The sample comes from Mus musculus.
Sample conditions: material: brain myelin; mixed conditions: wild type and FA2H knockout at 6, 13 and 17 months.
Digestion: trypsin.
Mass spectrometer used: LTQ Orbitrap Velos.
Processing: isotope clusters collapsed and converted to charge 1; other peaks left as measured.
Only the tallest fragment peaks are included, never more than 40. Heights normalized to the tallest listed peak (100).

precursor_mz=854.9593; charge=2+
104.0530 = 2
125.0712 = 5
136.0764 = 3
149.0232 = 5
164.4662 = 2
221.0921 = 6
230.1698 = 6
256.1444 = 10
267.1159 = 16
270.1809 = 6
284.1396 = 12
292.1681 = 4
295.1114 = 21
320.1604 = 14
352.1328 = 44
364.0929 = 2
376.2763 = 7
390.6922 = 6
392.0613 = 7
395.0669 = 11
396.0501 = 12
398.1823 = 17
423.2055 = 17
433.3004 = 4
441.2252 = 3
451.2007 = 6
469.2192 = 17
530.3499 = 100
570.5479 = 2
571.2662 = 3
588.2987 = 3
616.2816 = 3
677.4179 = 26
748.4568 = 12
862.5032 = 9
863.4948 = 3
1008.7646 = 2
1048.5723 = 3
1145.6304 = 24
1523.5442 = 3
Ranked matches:
#1 MYGVLPWNAFPGK[TMT6plex] (prob. 99%)
PTMs: a TMT 6/10/11-plex tag on K13 | Calculated monoisotopic mass: 1707.9010 Da | Precursor mass error: +1.8 ppm | Matched intensity: 84% | Cleavages seen: 11 of 12 | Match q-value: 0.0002 | Observed mass: 1707.904 Da | Stretches of unproven order: M1-Y2
Explained peaks: y1 = 376.2763 | y2 = 433.3004 | y3 = 530.3499 | y4 = 677.4179 | y5 = 748.4568 | y6 = 862.5032 | y7 = 1048.5723 | y8 = 1145.6304 | b2 = 295.1114 | b3 = 352.1328 | b4 = 451.2007 | a2 = 267.1159 | a4 = 423.2055 | int. YG = 221.0921 | int. PW-CO = 256.1444 | int. GVL = 270.1809 | int. PW = 284.1396 | int. YGV = 320.1604 | int. PWN = 398.1823 | int. PWNA = 469.2192 | imm(M) = 104.0530 | imm(Y) = 136.0764 | tag ion = 230.1698